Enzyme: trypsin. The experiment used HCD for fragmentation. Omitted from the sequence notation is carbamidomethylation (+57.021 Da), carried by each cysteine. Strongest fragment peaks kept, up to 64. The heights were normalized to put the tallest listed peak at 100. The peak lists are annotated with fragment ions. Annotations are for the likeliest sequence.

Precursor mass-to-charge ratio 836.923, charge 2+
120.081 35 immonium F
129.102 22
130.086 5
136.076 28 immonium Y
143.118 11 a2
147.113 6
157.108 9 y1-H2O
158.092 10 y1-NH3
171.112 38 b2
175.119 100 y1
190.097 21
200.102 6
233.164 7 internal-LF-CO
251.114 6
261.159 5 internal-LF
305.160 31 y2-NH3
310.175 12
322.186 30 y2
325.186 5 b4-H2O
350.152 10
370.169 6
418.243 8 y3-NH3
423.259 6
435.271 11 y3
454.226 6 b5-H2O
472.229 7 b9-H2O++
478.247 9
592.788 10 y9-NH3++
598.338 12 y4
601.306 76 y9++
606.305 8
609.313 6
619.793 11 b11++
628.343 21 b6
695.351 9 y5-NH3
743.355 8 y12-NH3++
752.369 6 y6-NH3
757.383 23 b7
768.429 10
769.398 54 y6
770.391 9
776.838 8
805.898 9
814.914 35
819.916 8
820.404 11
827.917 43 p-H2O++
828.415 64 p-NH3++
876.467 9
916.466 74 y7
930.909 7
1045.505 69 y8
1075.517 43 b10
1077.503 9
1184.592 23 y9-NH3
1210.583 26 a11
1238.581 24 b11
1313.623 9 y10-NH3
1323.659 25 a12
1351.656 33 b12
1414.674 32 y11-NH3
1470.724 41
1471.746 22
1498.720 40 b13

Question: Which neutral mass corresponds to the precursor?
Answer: The value is 1671.831 Da, the product of (m/z − 1.00728) and 2.

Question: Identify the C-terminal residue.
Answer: Arginine, i.e. R.

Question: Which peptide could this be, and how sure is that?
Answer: VAATEREFGNYLFR
Assignment confidence: 99%